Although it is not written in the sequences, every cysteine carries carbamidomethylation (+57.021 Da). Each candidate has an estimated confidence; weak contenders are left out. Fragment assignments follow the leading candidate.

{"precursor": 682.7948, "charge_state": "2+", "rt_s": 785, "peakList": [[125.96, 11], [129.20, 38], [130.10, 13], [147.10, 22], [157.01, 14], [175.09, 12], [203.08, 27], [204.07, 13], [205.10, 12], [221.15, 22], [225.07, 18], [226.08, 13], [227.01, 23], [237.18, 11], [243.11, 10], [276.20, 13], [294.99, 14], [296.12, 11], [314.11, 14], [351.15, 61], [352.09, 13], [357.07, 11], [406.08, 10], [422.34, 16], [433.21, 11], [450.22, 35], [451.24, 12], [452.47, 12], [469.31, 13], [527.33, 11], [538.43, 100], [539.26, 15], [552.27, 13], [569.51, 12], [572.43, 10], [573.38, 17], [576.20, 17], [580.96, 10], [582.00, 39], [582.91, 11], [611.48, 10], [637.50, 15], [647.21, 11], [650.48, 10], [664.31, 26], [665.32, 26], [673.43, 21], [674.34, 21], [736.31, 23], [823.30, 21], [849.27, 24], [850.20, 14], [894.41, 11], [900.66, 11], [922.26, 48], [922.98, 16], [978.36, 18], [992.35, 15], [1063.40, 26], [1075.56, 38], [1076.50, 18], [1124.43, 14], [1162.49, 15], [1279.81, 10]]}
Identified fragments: 147.10 is y1, 276.20 is y2, 576.20 is y4, 736.31 is y5, 849.27 is y6, 978.36 is y7, 1075.56 is y8, 538.43 is y8²⁺, 1162.49 is y9, 582.00 is y9²⁺, 203.08 is b2, 129.20 is y1-H2O, 175.09 is a2, 850.20 is y6 M+1, 1076.50 is y8 M+1
First choice: SDSPEICHYEK (confident, 99%)
Modified residues: only the fixed ones; Molecular formula: C57H85N15O22S; Monoisotopic mass: 1363.5714 Da; Intensity explained: 34%; Order not shown by the fragments: S1-D2, H8-Y9

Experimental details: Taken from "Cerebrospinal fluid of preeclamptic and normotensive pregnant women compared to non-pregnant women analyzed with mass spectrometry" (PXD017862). The sample was taken from Homo sapiens. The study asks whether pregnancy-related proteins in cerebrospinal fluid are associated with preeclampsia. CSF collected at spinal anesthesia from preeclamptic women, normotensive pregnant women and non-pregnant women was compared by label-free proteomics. Sample details: material: cerebrospinal fluid; clinical group: preeclampsia. Protease used: trypsin. Instrument for these spectra: Orbitrap Fusion Lumos. Fragment masses are of low resolution, good to about 0.5 m/z.